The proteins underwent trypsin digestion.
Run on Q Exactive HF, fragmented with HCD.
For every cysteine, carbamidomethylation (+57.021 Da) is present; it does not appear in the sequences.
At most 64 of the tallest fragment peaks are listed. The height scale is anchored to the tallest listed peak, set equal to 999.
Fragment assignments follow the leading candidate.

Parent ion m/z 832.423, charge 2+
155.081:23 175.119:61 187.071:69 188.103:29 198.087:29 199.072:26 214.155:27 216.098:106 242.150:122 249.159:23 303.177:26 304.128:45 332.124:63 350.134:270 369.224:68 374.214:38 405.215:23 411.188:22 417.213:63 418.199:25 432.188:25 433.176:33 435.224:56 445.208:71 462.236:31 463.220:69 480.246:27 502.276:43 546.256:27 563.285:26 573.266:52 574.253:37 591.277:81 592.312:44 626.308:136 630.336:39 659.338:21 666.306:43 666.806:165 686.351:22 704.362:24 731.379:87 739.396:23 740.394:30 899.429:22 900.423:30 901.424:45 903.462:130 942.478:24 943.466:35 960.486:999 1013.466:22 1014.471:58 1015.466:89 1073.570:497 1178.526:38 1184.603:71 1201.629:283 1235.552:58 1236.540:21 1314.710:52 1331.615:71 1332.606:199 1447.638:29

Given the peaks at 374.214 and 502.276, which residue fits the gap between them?
With a residue mass of 128.059, glutamine (Q) matches the gap of 128.062.

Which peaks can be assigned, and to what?
  175.12 y1 +R
  303.18 y2 +Q
  374.21 y3 +A
  502.28 y4 +Q
  630.34 y5 +Q
  731.38 y6 +T
  903.46 y8 +AT
  960.49 y9 +G
  1073.57 y10 +I
  1201.63 y11 +Q
  1314.71 y12 +L
  739.40 y13²⁺ +Y
  187.07 b2 +EG
  350.13 b3 +Y
  463.22 b4 +L
  591.28 b5 +Q
  704.36 b6 +I
  942.48 y9-H2O
  943.47 y9-NH3
  1184.60 y11-NH3
  592.31 y11-H2O²⁺
  332.12 b3-H2O
  445.21 b4-H2O
  573.27 b5-H2O
  574.25 b5-NH3
  686.35 b6-H2O
  435.22 a4
  563.29 a5
  214.16 internal LQ-CO
  242.15 internal LQ
  405.22 internal YLQ
  462.24 internal GYLQ

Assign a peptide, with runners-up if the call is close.
EGYLQIGATTQQAQR
Certainty: confident
Alternatives: none

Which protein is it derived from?
Carboxylesterase 1C (Ces1c, P23953), residues 511 to 525 (shared; other genes: 1).

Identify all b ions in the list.
b2, b3, b4, b5 and b6.

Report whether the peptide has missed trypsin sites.
Missed sites: 0.